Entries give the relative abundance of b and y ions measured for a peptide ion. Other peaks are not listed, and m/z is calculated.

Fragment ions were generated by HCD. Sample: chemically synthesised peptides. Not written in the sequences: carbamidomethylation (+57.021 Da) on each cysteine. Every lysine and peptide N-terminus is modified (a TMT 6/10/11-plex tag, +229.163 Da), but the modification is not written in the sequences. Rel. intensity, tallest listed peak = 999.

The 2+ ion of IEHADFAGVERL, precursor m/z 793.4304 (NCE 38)
mz=132.102 int=90 "y1",
mz=288.203 int=300 "y2",
mz=343.254 int=549 "b1",
mz=471.748 int=210 "b6^2",
mz=472.297 int=749 "b2",
mz=507.266 int=150 "b7^2",
mz=535.777 int=500 "b8^2",
mz=609.356 int=310 "b3",
mz=680.393 int=220 "b4",
mz=791.441 int=999 "y7",
mz=795.420 int=649 "b5",
mz=906.468 int=230 "y8",
mz=942.488 int=120 "b6",
mz=977.505 int=320 "y9",
mz=1013.525 int=170 "b7",
mz=1070.547 int=190 "b8",
mz=1114.564 int=440 "y10",
mz=1243.607 int=300 "y11"

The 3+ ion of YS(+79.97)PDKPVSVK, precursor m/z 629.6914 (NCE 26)
mz=376.276 int=100 "y1",
mz=393.234 int=80 "b1",
mz=475.344 int=30 "y2",
mz=558.381 int=999 "y6^2",
mz=560.232 int=150 "b2",
mz=562.376 int=90 "y3",
mz=565.288 int=290 "b5^2",
mz=615.895 int=20 "y7^2",
mz=661.445 int=10 "y4",
mz=663.349 int=30 "b7^2",
mz=664.421 int=929 "y8^2",
mz=747.920 int=20 "y9^2",
mz=758.497 int=200 "y5",
mz=772.312 int=140 "b4"

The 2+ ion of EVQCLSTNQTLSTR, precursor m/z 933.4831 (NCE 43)
mz=175.119 int=360 "y1",
mz=276.167 int=80 "y2",
mz=359.213 int=999 "b1",
mz=363.199 int=70 "y3",
mz=458.281 int=380 "b2",
mz=476.283 int=80 "y4",
mz=577.330 int=60 "y5",
mz=586.340 int=420 "b3",
mz=705.389 int=470 "y6",
mz=746.370 int=320 "b4",
mz=859.455 int=160 "b5",
mz=946.487 int=100 "b6"

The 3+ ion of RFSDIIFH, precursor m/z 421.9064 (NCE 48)
mz=156.077 int=819 "y1",
mz=193.639 int=90 "b1^2",
mz=267.173 int=40 "b2^2",
mz=303.145 int=40 "y2",
mz=310.690 int=90 "b3^2",
mz=368.203 int=999 "b4^2",
mz=386.271 int=60 "b1",
mz=533.340 int=10 "b2",
mz=620.372 int=70 "b3",
mz=735.399 int=480 "b4",
mz=848.483 int=20 "b5"

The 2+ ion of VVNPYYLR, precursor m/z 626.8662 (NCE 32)
mz=175.119 int=859 "y1",
mz=329.239 int=719 "b1",
mz=428.307 int=300 "b2",
mz=542.350 int=999 "b3",
mz=711.382 int=240 "y5",
mz=802.466 int=579 "b5",
mz=825.425 int=370 "y6",
mz=924.494 int=490 "y7",
mz=965.529 int=470 "b6",
mz=1078.613 int=290 "b7"

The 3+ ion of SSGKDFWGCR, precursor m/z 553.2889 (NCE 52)
mz=175.119 int=999 "y1",
mz=317.202 int=300 "b1",
mz=335.150 int=160 "y2",
mz=392.171 int=290 "y3",
mz=404.234 int=160 "b2",
mz=409.760 int=130 "b4^2",
mz=461.256 int=130 "b3",
mz=467.274 int=969 "b5^2",
mz=540.808 int=60 "b6^2",
mz=578.250 int=160 "y4",
mz=725.319 int=480 "y5",
mz=840.346 int=50 "y6"

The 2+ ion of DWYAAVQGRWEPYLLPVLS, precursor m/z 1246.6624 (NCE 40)
mz=219.134 int=110 "y2",
mz=318.202 int=10 "y3",
mz=345.197 int=999 "b1",
mz=415.255 int=130 "y4",
mz=528.339 int=10 "y5",
mz=531.276 int=420 "b2",
mz=638.835 int=140 "b9^2",
mz=694.340 int=380 "b3",
mz=731.875 int=60 "b10^2",
mz=765.377 int=360 "b4",
mz=796.396 int=330 "b11^2",
mz=836.414 int=400 "b5",
mz=844.923 int=180 "b12^2",
mz=926.454 int=659 "b13^2",
mz=935.482 int=250 "b6",
mz=982.996 int=470 "b14^2",
mz=1039.538 int=190 "b15^2",
mz=1063.541 int=100 "b7",
mz=1088.065 int=30 "b16^2",
mz=1120.562 int=30 "b8",
mz=1137.599 int=30 "b17^2",
mz=1276.664 int=20 "b9",
mz=1429.784 int=30 "y12",
mz=1557.842 int=20 "y13",
mz=1591.786 int=30 "b11",
mz=1656.911 int=20 "y14",
mz=1727.948 int=20 "y15",
mz=1798.985 int=30 "y16",
mz=1851.902 int=10 "b13",
mz=1962.048 int=10 "y17",
mz=1964.986 int=20 "b14"

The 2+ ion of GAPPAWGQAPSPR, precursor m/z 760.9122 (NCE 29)
mz=175.119 int=20 "y1",
mz=272.172 int=40 "y2",
mz=287.192 int=130 "b1",
mz=358.229 int=999 "b2",
mz=455.282 int=80 "b3",
mz=456.257 int=90 "y4",
mz=527.294 int=40 "y5",
mz=533.775 int=70 "y10^2",
mz=582.301 int=619 "y11^2",
mz=617.820 int=10 "y12^2",
mz=623.371 int=100 "b5",
mz=712.374 int=80 "y7",
mz=809.451 int=70 "b6",
mz=866.472 int=20 "b7",
mz=898.453 int=50 "y8",
mz=994.531 int=70 "b8",
mz=1065.568 int=120 "b9",
mz=1066.543 int=140 "y10",
mz=1163.596 int=649 "y11",
mz=1234.633 int=60 "y12",
mz=1249.653 int=50 "b11"

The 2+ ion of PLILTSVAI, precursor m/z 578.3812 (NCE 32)
mz=132.102 int=352 "y1",
mz=203.139 int=624 "y2",
mz=440.307 int=170 "b2",
mz=553.391 int=999 "b3",
mz=666.475 int=579 "b4",
mz=767.523 int=329 "b5",
mz=854.555 int=908 "b6",
mz=953.623 int=227 "b7",
mz=1024.660 int=204 "b8"

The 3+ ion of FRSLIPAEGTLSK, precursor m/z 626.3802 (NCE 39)
mz=267.173 int=70 "b2^2",
mz=288.700 int=20 "y3^2",
mz=310.690 int=150 "b3^2",
mz=367.232 int=240 "b4^2",
mz=367.734 int=70 "y5^2",
mz=376.276 int=320 "y1",
mz=377.239 int=20 "b1",
mz=423.774 int=270 "b5^2",
mz=463.308 int=999 "y2",
mz=472.300 int=280 "b6^2",
mz=507.819 int=210 "b7^2",
mz=516.300 int=90 "y8^2",
mz=533.340 int=30 "b2",
mz=572.340 int=310 "b8^2",
mz=572.842 int=160 "y9^2",
mz=576.392 int=360 "y3",
mz=600.851 int=260 "b9^2",
mz=620.372 int=200 "b3",
mz=651.374 int=160 "b10^2",
mz=677.440 int=120 "y4",
mz=707.916 int=40 "b11^2",
mz=733.456 int=120 "b4",
mz=734.461 int=330 "y5",
mz=751.432 int=30 "b12^2",
mz=846.540 int=200 "b5",
mz=863.504 int=120 "y6",
mz=934.541 int=80 "y7",
mz=1014.630 int=30 "b7",
mz=1031.593 int=110 "y8",
mz=1143.672 int=30 "b8",
mz=1144.677 int=20 "y9",
mz=1200.694 int=20 "b9",
mz=1301.741 int=10 "b10"